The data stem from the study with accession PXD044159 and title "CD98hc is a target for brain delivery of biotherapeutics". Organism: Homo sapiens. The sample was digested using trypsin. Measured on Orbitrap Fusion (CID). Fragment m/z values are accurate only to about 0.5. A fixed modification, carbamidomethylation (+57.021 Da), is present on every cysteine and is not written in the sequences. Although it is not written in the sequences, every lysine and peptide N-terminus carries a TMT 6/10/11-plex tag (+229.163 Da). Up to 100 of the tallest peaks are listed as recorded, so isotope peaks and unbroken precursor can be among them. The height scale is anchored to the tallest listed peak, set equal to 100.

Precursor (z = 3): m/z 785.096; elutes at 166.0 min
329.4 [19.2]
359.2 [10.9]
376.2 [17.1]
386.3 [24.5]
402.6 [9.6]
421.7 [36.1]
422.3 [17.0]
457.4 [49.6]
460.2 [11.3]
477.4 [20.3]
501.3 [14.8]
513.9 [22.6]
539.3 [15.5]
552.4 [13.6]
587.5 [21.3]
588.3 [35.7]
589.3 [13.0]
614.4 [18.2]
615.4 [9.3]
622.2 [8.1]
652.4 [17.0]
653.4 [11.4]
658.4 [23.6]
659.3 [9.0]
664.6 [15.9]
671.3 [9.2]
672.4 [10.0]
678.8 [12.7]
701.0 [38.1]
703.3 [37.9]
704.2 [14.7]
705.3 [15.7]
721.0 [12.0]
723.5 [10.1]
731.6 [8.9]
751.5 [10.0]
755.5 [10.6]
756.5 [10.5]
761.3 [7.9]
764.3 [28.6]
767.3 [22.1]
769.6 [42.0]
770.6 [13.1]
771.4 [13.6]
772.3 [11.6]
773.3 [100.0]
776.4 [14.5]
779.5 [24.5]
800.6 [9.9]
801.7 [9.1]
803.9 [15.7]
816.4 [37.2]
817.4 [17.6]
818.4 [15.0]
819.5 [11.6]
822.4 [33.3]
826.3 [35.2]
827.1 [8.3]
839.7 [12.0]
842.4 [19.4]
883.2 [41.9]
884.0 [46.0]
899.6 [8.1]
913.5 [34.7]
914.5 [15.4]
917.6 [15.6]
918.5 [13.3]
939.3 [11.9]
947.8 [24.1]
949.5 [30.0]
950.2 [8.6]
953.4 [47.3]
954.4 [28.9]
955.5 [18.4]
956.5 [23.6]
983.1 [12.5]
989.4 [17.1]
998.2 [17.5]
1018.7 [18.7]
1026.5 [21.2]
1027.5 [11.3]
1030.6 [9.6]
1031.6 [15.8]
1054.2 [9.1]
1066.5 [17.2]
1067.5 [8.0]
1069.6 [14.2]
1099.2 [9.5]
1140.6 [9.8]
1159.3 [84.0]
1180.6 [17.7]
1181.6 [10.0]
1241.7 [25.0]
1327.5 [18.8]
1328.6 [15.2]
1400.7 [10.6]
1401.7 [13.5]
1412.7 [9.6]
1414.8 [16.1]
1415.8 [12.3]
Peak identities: 359.2 = y3, 457.4 = b8(2+), 460.2 = y4, 477.4 = y8(2+), 587.5 = b10(2+), 588.3 = y5, 589.3 = y5 M+1, 658.4 = b5, 659.3 = b5 M+1, 664.6 = y11(2+), 701.0 = b12(2+), 703.3 = y6, 704.2 = y6 M+1, 721.0 = y12(2+), 761.3 = b13-NH3(2+), 769.6 = b13(2+), 771.4 = b6, 816.4 = y7, 817.4 = y7 M+1, 826.3 = b14(2+), 842.4 = b7, 884.0 = y16(2+) or b15(2+), 913.5 = b8, 914.5 = b8 M+1, 947.8 = b16(2+), 953.4 = y8, 954.4 = y8 M+1, 998.2 = b17(2+), 1026.5 = b9, 1027.5 = b9 M+1, 1066.5 = y9, 1067.5 = y9 M+1, 1180.6 = y10, 1181.6 = y10 M+1, 1400.7 = b12
Best hit: AAQSALAAIFNLHLDQTPSR (prob. 0.99)
Modified residues: only the fixed ones | Elemental formula: C101[13C]4H170N29[15N]O31 | Calculated monoisotopic mass: 2352.2753 Da | Intensity explained: 41% | Backbone bonds with an ion: 13 of 19 | From protein: Double-stranded RNA-specific editase 1 (ADARB1, P78563) | Precursor neutral mass: 2352.266 Da | Residues the ladder does not order: A1-A5, P18-R20